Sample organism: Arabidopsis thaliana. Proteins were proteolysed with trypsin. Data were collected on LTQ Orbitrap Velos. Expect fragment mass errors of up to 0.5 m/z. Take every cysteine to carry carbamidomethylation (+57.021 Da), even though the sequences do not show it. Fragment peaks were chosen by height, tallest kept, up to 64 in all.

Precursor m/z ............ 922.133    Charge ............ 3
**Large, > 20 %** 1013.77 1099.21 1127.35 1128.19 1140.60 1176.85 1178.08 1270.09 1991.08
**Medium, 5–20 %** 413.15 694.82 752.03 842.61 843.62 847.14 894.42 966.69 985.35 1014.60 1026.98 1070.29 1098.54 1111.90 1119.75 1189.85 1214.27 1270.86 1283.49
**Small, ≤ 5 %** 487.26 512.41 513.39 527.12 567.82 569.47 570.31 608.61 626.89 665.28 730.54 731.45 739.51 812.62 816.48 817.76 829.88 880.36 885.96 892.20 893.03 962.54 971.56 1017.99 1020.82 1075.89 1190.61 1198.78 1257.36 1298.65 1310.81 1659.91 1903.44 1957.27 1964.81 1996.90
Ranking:
1. (+26.02)-SLWVGGIGPNVSKDDLEEEFSKFGK (0.85)
2. none of these (0.15)
Modifications: an acetaldehyde adduct on the N-terminus; Calculated monoisotopic mass: 2763.3756 Da; Matched intensity: 48%; Bond coverage: 11 of 24; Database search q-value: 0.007; Neutral mass: 2763.377 Da; Order not fixed by the main ion series: S1-L2, P9-V11, S12-E17, F20-K25
Peak identities: b3 (413.15), b4 (512.41), b5 (569.47), b7 (739.51), y21 3+ (752.03), y14 2+ (829.88), y7 (842.61), y23 3+ (847.14), y8 (971.56), y17 2+ (985.35), y18 2+ (1013.77), b19 2+ (1026.98), y19 2+ (1070.29), y20 2+ (1098.54), y21 2+ (1127.35), y22 2+ (1176.85), b22-H2O 2+ (1198.78), y23 2+ (1270.09)